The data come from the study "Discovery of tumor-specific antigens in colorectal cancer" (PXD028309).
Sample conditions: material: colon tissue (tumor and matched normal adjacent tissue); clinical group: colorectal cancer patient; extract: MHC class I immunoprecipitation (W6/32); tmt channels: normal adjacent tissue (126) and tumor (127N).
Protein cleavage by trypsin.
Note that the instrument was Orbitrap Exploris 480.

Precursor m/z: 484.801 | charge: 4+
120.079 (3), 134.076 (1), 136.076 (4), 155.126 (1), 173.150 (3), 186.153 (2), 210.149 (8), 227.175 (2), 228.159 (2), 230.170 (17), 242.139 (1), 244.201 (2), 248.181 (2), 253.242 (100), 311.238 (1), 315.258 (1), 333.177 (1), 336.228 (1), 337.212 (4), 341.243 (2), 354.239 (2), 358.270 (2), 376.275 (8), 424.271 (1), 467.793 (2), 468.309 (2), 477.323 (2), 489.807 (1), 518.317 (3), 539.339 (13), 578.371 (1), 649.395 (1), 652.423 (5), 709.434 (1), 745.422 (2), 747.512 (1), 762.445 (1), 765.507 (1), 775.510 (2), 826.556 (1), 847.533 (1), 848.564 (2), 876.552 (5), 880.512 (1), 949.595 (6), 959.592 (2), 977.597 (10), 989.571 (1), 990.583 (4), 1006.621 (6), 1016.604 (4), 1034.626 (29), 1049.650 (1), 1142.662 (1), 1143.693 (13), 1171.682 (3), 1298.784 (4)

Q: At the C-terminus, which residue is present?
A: K (lysine).

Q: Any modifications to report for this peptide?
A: Yes, it carries a TMT 6/10/11-plex tag on the N-terminus, a TMT 6/10/11-plex tag on K1 and a TMT 6/10/11-plex tag on K11.

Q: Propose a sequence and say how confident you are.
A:
- [+229.1629]-K[+229.1629]STTTGHLIYK[+229.1629], probability 0.99

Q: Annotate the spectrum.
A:
| m/z | ion |
|---|---|
| 376.28 | y(1) |
| 539.34 | y(2) |
| 652.42 | y(3) |
| 765.51 | y(4) |
| 959.59 | y(6) |
| 775.51 | b(3) |
| 876.55 | b(4) |
| 977.60 | b(5) |
| 1034.63 | b(6) |
| 1171.68 | b(7) |
| 1016.60 | b(6)-H2O |
| 747.51 | a(3) |
| 848.56 | a(4) |
| 1143.69 | a(7) |
| 136.08 | Imm-Y |
| 230.17 | tag ion |

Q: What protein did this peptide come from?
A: Elongation factor 1-alpha 1 (EEF1A1, P68104), residues 20 to 30; it is shared, with other genes numbering 2.

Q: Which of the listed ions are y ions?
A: y1, y2, y3, y4 and y6.

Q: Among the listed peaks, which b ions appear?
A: b3, b4, b5, b6 and b7.